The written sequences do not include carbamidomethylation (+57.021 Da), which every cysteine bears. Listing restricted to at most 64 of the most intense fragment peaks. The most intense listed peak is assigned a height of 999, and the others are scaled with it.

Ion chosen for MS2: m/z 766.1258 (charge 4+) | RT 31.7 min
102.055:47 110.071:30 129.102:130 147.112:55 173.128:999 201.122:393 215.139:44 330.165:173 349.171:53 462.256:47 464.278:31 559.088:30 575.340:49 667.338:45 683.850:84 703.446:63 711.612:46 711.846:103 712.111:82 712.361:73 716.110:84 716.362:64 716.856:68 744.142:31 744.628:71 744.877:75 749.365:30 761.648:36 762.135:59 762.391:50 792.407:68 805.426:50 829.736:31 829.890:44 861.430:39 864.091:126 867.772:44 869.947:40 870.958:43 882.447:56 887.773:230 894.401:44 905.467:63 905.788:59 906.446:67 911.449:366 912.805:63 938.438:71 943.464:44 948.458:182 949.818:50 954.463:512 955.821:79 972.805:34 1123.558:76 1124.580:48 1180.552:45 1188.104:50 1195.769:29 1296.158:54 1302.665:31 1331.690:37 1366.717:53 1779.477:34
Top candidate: SLEAASEKYSEKEDKYEEEIKLLSDK - 99%
Molecular formula: C133H213N31O51
Monoisotopic mass: 3060.5027 Da
Mass error: -9.3 ppm
Matched intensity: 61%
Backbone bonds with an ion: 13 of 25
Taxon: Homo sapiens
Residues the ladder does not order: S1-L2, S6-K8, Y9-K12, D14-K15, Y16-I20, S24-D25
Identified fragments: 102.055 (immonium E) | 129.102 (y1-H2O) | 147.112 (y1) | 173.128 (a2) | 201.122 (b2) | 330.165 (b3) | 349.171 (y3) | 462.256 (y4) | 464.278 (y8-H2O++) | 575.340 (y5) | 683.850 (y11++) | 703.446 (y6) | 749.365 (y18+++) | 805.426 (y13++) | 829.736 (b21+++) | 861.430 (y14-NH3++) | 864.091 (y21+++) | 869.947 (y14++) | 887.773 (y22+++) | 911.449 (y23+++) | 954.463 (y24+++) | 1123.558 (y18++) | 1366.717 (y11)

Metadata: Species of origin: Homo sapiens. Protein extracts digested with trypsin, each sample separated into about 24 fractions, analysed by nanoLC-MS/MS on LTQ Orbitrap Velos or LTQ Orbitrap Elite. Digest: trypsin. Fragmentation by HCD.